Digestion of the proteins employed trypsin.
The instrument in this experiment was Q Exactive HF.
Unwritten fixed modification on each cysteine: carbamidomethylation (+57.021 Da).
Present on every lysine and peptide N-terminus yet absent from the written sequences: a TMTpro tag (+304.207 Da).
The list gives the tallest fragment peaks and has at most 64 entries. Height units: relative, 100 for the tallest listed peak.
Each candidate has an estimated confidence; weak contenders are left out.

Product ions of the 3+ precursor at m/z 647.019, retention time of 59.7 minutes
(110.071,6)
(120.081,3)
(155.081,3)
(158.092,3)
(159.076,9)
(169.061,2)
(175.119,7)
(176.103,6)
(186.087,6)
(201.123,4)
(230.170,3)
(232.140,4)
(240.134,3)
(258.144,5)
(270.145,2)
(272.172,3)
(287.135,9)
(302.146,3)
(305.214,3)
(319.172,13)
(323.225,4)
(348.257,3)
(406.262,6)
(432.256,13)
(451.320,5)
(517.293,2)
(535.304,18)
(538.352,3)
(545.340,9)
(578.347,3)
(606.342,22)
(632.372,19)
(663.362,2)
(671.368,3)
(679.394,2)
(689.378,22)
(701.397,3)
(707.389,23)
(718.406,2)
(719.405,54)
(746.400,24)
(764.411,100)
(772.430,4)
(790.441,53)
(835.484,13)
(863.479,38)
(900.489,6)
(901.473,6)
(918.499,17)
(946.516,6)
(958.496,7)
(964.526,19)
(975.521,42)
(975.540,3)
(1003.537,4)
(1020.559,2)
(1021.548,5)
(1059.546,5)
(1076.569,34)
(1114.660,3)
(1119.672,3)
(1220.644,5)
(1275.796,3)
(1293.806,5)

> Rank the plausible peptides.
TEATGVTGQASSLLSGR, probability 0.99

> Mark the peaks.
158.092 -> y1-NH3 | 159.076 -> int TG | 175.119 -> y1 | 186.087 -> int GQ | 201.123 -> int VT | 232.140 -> y2 | 240.134 -> int TGV-H2O | 258.144 -> int TGV | 287.135 -> int TGQ | 302.146 -> y3-NH3 | 305.214 -> intact tag | 319.172 -> y3 | 406.262 -> b1 | 432.256 -> y4 | 517.293 -> b2-H2O | 535.304 -> b2 | 545.340 -> y5 | 578.347 -> a3 | 606.342 -> b3 | 632.372 -> y6 | 679.394 -> a4 | 689.378 -> b4-H2O | 701.397 -> y7-H2O | 707.389 -> b4 | 719.405 -> y7 | 746.400 -> b5-H2O | 764.411 -> b5 | 772.430 -> y8-H2O | 790.441 -> y8 | 835.484 -> a6 | 863.479 -> b6 | 900.489 -> y9-H2O | 901.473 -> y9-NH3 | 918.499 -> y9 | 946.516 -> b7-H2O | 958.496 -> y10-NH3 | 964.526 -> b7 | 975.521 -> y10 | 1003.537 -> b8-H2O | 1021.548 -> b8 | 1059.546 -> y11-NH3 | 1076.569 -> y11 | 1220.644 -> b10

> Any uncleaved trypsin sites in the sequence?
No site was missed.

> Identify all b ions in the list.
b1, b2, b3, b4, b5, b6, b7, b8 and b10.

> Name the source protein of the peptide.
Collagen alpha-1(XVIII) chain (Col18a1, A0A8I6GLR1), residues 1741 to 1757 (shared; other genes: 1).